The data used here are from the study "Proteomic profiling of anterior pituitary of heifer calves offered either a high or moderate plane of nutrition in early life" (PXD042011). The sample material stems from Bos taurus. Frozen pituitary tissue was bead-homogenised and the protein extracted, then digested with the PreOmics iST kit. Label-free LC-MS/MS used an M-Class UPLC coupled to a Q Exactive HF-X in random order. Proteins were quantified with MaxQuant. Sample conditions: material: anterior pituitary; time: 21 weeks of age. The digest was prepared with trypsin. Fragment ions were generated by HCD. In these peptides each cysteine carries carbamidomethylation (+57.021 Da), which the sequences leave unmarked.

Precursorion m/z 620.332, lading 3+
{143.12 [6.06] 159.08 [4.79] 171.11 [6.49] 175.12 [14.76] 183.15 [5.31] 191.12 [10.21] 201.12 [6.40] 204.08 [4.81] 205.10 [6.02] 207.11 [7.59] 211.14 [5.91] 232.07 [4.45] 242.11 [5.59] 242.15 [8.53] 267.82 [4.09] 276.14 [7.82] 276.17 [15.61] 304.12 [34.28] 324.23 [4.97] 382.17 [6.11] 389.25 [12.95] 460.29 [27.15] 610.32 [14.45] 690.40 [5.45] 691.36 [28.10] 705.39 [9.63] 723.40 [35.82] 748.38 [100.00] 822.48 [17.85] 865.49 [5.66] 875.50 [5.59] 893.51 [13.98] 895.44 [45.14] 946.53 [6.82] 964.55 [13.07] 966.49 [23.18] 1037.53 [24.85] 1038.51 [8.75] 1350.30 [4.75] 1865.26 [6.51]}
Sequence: TGGPSPLLVAAFGACALTR
How sure: secure, 99%
Chemical formula: C82H135N23O24S; Matched intensity: 75%; Backbone bonds with an ion: 12 of 18; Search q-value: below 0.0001; From protein: ATP-dependent (S)-NAD(P)H-hydrate dehydratase (NAXD, E1BNQ4); Position in protein: 278-296; Neutral mass: 1857.974 Da; Residues whose order the peaks leave open: T1-G2, G3-L7, A14-C15
Peak assignments:
m/z 143.12: internal VA-CO
m/z 159.08: b2
m/z 171.11: internal VA
m/z 175.12: y1
m/z 183.15: internal PL-CO
m/z 204.08: internal AC-CO
m/z 205.10: internal FG
m/z 211.14: internal PL
m/z 232.07: internal AC
m/z 242.15: internal VAA
m/z 276.14: internal AFG
m/z 276.17: y2
m/z 324.23: internal PLL
m/z 382.17: b5-H2O
m/z 389.25: y3
m/z 460.29: y4
m/z 610.32: b7
m/z 691.36: y6
m/z 705.39: b8-H2O
m/z 723.40: b8
m/z 748.38: y7
m/z 822.48: b9
m/z 875.50: b10-H2O
m/z 893.51: b10
m/z 895.44: y8
m/z 946.53: b11-H2O
m/z 964.55: b11